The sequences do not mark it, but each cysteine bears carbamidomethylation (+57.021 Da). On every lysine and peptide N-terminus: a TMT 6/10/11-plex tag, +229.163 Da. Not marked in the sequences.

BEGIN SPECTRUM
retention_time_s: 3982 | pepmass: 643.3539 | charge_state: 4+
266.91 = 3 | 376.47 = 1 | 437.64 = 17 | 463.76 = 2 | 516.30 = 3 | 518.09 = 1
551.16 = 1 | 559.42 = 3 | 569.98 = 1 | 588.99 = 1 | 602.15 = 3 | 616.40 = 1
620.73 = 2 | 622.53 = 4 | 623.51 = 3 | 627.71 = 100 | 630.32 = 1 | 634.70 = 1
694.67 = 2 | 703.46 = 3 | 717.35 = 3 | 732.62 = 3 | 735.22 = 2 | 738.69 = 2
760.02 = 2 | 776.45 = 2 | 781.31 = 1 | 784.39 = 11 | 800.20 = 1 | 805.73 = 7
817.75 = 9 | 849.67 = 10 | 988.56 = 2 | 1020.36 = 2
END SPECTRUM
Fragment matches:
437.64 y5^2
602.15 y11^3
849.67 b11^2
1020.36 b14^2
Hits: {"M(ox)SSSEEESKIDLLDRK": "very high"}
Elemental formula: C100[13C]12H191N24[15N]3O38S; Calculated monoisotopic mass: 2569.3878 Da; Error: -0.5 ppm; Cleavages seen: 3 of 15; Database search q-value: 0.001; Measured neutral mass: 2569.386 Da

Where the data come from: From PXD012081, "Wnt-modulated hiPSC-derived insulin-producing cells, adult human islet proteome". This one is from Homo sapiens. Sample conditions: run type: fraction series; material: hiPSC-derived pancreatic endocrine cells and adult pancreatic islets (mixed in TMT pool); extract: basic pH reversed-phase peptide fraction. The proteins had been digested by trypsin. Which instrument and fragmentation? Orbitrap Fusion and CID. Low-resolution MS/MS; allow 0.5 m/z on fragment masses.